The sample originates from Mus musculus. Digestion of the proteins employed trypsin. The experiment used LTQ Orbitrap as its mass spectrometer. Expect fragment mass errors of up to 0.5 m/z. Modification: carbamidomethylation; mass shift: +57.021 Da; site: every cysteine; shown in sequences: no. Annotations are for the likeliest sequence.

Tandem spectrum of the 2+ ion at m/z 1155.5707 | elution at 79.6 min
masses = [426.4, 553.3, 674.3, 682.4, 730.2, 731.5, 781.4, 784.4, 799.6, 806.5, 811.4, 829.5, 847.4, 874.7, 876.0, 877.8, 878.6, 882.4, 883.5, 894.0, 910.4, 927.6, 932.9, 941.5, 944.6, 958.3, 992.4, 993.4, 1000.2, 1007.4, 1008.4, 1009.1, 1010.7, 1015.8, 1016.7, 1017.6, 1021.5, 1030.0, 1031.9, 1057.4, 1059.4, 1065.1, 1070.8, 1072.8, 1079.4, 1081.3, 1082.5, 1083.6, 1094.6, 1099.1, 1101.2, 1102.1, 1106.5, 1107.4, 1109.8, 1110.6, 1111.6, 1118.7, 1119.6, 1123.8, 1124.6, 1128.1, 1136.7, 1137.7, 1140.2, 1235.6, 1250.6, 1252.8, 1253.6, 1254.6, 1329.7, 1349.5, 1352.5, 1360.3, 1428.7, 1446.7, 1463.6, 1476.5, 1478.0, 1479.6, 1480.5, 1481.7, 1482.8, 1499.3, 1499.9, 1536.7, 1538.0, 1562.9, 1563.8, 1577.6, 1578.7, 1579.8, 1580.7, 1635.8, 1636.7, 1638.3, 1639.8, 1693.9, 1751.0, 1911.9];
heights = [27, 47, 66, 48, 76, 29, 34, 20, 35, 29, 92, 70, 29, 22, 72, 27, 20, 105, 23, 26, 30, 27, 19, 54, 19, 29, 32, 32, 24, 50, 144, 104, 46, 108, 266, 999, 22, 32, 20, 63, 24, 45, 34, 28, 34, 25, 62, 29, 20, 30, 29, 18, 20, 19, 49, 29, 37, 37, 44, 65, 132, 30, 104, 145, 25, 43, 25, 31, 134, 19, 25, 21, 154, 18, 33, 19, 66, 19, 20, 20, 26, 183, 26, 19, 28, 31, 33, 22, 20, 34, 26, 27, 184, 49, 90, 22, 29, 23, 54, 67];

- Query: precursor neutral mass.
  The m/z less the proton mass (1.00728), all multiplied by 2, is 2309.127 Da.

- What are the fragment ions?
  y5 = 674.3; y7 = 882.4; y9 = 1124.6; y10 = 1253.6; y11 = 1352.5; y12 = 1481.7; y13 = 1580.7; y14 = 1693.9; y14++ = 847.4; y15 = 1751.0; y15++ = 876.0; y17++ = 1017.6; y18++ = 1099.1; b6 = 730.2; b7 = 829.5; b9 = 1057.4; b12 = 1428.7; b14 = 1636.7; b16 = 1911.9; y8-H2O = 992.4; y8-NH3 = 993.4; y9-H2O = 1106.5; y10-H2O = 1235.6; y12-H2O = 1463.6; y17-H2O++ = 1008.4; y6 or b7-H2O = 811.4; y7 isotope = 883.5; y10 isotope = 1254.6

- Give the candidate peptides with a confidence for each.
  {"LYPWGIVEVENQAHCDFVK[Label:13C(6)]": "secure, 99%"}